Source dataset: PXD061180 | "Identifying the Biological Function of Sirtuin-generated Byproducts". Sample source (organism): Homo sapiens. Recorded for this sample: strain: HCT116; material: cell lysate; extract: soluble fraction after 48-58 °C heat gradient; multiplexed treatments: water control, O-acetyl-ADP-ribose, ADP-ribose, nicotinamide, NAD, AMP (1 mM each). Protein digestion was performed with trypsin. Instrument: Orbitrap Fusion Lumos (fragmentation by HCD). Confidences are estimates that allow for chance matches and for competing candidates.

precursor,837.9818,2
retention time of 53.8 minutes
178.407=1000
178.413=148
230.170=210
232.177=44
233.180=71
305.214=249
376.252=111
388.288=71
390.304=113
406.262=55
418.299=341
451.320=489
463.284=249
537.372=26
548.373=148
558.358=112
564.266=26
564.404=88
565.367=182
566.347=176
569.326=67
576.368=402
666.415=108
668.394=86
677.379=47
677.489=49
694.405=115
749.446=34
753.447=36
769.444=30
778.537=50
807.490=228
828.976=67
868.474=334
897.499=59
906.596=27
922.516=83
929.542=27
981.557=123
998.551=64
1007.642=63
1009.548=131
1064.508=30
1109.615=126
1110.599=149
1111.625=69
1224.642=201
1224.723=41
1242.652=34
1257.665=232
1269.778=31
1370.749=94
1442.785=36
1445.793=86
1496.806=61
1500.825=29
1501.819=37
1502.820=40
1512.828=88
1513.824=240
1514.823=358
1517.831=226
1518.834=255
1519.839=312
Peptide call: [+304.2071]-LFTSDLQDK[+304.2071] (confident)
Molecular formula: C63[13C]14H125N13[15N]4O23
Intensity explained: 40%
Protein: Nucleoporin Nup37 (NUP37, Q8NFH4)
Position in protein: 106-114
Organism: Homo sapiens
Neutral mass: 1673.949 Da
Order not shown by the fragments: none
Fragment assignments:
whole tag: 305.214
a1: 390.304
b1: 418.299
y1: 451.320
a2: 537.372
b2: 565.367
y2: 566.347
b3: 666.415
y3-NH3: 677.379
y3: 694.405
b4: 753.447
y4: 807.490
precursor-H2O²⁺: 828.976
b5: 868.474
y5: 922.516
b6: 981.557
y6: 1009.548
b7: 1109.615
y7: 1110.599
b8: 1224.642
y8: 1257.665